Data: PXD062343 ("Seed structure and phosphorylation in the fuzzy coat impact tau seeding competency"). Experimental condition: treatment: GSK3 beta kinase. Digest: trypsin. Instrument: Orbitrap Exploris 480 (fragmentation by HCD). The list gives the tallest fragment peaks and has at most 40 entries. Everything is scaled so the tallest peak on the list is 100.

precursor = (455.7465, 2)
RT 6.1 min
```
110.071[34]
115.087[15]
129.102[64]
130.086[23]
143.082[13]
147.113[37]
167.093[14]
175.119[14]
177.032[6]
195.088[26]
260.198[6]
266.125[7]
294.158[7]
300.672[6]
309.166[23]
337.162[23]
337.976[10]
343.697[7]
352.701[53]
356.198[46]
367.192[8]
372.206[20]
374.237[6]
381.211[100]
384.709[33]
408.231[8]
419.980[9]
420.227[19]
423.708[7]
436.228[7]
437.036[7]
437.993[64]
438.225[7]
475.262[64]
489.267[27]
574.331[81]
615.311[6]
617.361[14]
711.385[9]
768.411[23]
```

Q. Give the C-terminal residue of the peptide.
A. Arginine, written R.

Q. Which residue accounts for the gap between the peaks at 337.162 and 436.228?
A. Gap of 99.066 observed, consistent with residue mass 99.068 for valine (V).

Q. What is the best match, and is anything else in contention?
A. AAGHVTQAR (prob. 0.99)

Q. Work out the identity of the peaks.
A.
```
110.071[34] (H immonium)
115.087[15] (a2)
129.102[64] (unknown)
130.086[23] (unknown)
143.082[13] (b2)
147.113[37] (unknown)
167.093[14] (unknown)
175.119[14] (y1)
177.032[6] (unknown)
195.088[26] (unknown)
260.198[6] (unknown)
266.125[7] (int AGH)
294.158[7] (int GHV)
300.672[6] (unknown)
309.166[23] (a4)
337.162[23] (b4)
337.976[10] (unknown)
343.697[7] (unknown)
352.701[53] (unknown)
356.198[46] (y6 2+)
367.192[8] (unknown)
372.206[20] (unknown)
374.237[6] (unknown)
381.211[100] (unknown)
384.709[33] (y7 2+)
408.231[8] (unknown)
419.980[9] (unknown)
420.227[19] (y8 2+)
423.708[7] (unknown)
436.228[7] (b5)
437.036[7] (unknown)
437.993[64] (unknown)
438.225[7] (unknown)
475.262[64] (y4)
489.267[27] (unknown)
574.331[81] (y5)
615.311[6] (unknown)
617.361[14] (unknown)
711.385[9] (y6)
768.411[23] (y7)
```

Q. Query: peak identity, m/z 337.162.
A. m/z 337.162 represents b4, namely the first 4 residues (AAGH), charge 1+.

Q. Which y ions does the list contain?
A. y1, y4, y5, y6, y7 and y8.

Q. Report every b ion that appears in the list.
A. b2, b4 and b5.

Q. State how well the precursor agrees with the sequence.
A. The m/z calculates to 455.7463, so the error is +0.4 ppm.